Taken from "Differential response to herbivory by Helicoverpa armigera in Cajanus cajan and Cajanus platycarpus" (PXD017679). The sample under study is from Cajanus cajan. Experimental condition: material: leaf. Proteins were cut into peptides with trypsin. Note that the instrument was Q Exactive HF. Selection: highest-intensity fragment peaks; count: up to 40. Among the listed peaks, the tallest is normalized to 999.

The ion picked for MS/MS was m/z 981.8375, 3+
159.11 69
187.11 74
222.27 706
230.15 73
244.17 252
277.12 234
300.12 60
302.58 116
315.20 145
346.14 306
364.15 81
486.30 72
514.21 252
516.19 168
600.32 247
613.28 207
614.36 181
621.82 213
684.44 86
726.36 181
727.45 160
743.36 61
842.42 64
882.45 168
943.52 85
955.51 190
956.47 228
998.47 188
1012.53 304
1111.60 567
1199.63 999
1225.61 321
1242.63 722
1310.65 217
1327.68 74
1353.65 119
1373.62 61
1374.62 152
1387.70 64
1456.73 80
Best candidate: TKPETGEVIGVFESVQPSDTDLGAK[Carbamyl]APK [good, 90%]
Theoretical neutral mass: 2942.4873 Da | Cleavages seen: 14 of 27 | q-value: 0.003 | Measured neutral mass: 2942.491 Da
Peaks accounted for: 159.11 is internal SV-CO, 187.11 is internal SV, 230.15 is b2+, 244.17 is y2+, 277.12 is internal FE, 300.12 is internal PSD, 315.20 is y3+, 346.14 is internal FES-H2O, 364.15 is internal FES, 486.30 is y4+, 514.21 is internal PETGE, 516.19 is internal PSDTD, 613.28 is internal PETGEV, 614.36 is y6+, 621.82 is y12++, 727.45 is y7+, 743.36 is b7+, 842.42 is b8+, 943.52 is y9+, 955.51 is b9+, 1012.53 is b10+, 1111.60 is b11+, 1225.61 is y12-NH3+, 1242.63 is y12+, 1387.70 is b13+, 1456.73 is b14-H2O+